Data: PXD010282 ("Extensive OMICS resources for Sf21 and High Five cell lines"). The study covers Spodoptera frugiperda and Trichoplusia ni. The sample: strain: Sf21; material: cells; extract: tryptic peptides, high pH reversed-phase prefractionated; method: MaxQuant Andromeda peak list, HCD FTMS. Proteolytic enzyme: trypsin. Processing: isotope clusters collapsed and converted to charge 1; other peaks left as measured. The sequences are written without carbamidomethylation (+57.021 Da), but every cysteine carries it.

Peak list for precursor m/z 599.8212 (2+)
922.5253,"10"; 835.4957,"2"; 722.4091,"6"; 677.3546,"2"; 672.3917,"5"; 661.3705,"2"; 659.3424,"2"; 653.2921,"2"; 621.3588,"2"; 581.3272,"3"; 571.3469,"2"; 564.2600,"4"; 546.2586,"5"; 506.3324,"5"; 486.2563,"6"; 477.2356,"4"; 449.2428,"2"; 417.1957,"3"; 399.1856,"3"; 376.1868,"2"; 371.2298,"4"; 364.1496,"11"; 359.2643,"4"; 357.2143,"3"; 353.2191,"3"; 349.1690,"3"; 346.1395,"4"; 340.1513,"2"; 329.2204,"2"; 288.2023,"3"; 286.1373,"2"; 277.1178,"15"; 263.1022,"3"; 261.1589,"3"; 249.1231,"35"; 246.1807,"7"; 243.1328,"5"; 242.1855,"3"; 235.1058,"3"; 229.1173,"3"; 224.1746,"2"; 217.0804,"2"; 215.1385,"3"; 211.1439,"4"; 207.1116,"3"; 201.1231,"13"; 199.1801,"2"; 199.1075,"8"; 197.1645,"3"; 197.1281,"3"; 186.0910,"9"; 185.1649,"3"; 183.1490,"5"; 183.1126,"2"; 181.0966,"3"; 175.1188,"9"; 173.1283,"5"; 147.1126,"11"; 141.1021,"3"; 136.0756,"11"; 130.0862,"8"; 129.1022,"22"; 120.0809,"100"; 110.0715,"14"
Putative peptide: FESLTDFLVK, probability 99%
PTMs: none
Precursor error: -0.2 ppm
Neutral mass: 1197.628 Da
Fragment assignments:
ion	m/z
y1+	147.1126
y2+	246.1807
y3+	359.2643
y4+	506.3324
y5+	621.3588
y6+	722.4091
y7+	835.4957
y8+	922.5253
b2+	277.1178
b3+	364.1496
b4+	477.2356
y1-H2O+	129.1022
y1-NH3+	130.0862
b3-H2O+	346.1395
a2+	249.1231
int(SL-CO)	173.1283
int(SL-H2O)	183.1126
int(LT-H2O)	197.1281
int(SL)	201.1231
int(LT)	215.1385
int(ES)	217.0804
int(DF-CO)	235.1058
int(FL)	261.1589
int(DF)	263.1022
int(DFL)	376.1868
int(SLTD)	417.1957
immonium F	120.0809